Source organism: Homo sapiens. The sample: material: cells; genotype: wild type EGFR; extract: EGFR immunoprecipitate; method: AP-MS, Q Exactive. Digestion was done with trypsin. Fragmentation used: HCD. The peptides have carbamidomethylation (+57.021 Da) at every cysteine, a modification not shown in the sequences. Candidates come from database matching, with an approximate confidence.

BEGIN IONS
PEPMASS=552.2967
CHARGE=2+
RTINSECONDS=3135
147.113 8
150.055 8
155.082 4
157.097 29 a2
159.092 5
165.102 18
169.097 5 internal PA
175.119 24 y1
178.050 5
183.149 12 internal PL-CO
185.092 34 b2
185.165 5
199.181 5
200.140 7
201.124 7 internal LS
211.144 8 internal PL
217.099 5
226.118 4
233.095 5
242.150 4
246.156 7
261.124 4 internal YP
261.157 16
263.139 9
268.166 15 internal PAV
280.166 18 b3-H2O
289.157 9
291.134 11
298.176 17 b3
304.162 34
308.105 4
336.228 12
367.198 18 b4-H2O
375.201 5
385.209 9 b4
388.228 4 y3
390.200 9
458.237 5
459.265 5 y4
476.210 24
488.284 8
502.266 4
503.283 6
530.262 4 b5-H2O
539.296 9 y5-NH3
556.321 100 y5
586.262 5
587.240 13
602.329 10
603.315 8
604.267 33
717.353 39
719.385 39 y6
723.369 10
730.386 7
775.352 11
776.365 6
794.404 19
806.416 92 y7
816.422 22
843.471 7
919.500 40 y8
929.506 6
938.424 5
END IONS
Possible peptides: {"SPLSYPAVNR": "firm, 99%"}
Theoretical neutral mass: 1102.5771 Da
Bond coverage: 7 of 9
Protein: Dedicator of cytokinesis protein 4 (DOCK4, Q8N1I0)
Position in protein: 1631-1640
Residues whose order the peaks leave open: S1-P2, V8-N9